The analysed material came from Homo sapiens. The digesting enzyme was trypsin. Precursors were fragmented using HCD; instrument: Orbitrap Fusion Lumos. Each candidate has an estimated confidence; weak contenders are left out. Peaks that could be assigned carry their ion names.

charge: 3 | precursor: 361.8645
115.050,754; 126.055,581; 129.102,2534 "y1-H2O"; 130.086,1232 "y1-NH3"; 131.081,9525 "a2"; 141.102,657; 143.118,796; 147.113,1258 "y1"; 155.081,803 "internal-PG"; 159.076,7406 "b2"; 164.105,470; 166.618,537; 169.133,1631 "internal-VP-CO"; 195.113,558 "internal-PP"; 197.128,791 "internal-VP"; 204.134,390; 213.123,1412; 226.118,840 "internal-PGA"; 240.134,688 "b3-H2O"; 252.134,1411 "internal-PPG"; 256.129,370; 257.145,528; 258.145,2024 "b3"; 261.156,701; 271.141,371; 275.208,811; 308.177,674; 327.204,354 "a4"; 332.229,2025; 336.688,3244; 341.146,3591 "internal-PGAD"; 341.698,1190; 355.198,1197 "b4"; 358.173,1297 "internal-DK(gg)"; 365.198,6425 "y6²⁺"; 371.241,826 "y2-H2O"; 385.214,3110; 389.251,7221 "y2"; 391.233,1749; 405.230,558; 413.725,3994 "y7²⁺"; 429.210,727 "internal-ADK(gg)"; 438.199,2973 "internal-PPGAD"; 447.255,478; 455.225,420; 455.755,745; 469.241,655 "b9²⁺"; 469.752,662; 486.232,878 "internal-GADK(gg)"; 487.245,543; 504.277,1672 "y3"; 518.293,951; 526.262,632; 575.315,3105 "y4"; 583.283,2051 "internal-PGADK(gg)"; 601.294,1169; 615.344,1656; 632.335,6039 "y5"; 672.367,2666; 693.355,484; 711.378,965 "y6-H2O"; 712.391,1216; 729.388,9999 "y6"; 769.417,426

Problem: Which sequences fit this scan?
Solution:
* SAVPPGADK(gg)K | 99%

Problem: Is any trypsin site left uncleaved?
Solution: No site was missed.

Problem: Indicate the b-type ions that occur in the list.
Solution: b2, b3, b4 and b9.